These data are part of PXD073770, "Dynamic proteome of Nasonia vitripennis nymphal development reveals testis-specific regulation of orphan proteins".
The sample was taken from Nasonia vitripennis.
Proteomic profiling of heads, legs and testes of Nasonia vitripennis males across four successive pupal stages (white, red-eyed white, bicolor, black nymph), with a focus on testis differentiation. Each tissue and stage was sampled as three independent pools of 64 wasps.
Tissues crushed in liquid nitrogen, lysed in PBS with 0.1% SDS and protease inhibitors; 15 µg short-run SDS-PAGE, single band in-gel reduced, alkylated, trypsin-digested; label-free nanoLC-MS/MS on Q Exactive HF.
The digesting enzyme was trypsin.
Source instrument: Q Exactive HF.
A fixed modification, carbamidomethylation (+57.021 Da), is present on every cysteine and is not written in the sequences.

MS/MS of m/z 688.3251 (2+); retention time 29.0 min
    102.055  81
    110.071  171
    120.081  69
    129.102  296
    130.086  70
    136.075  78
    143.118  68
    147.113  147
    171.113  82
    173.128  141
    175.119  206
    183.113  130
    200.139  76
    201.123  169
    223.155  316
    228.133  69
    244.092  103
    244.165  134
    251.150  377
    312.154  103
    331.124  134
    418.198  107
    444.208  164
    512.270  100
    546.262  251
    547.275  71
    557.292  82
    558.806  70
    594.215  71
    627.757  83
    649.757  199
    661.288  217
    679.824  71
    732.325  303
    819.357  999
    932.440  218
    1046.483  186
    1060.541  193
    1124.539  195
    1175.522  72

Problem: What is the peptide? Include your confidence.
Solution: LSENLSADQGADR
Confidence: 0.99

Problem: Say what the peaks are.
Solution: 102.055: imm. E, 173.128: a2, 175.119: y1, 183.113: b2-18, 200.139: internal NL-28, 201.123: b2, 228.133: internal NL, 244.092: internal EN, 312.154: b3-18, 331.124: internal SEN, 444.208: b4, 546.262: y5, 557.292: b5, 661.288: y6, 732.325: y7, 819.357: y8, 932.440: y9, 1046.483: y10, 1175.522: y11

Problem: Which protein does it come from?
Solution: Heat shock protein 75 kDa, mitochondrial (A0A7M7Q761), residues 130 to 142.

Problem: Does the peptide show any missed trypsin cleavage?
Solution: None present.

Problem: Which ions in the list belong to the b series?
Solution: b2, b4 and b5.

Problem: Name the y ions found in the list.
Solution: y1, y5, y6, y7, y8, y9, y10 and y11.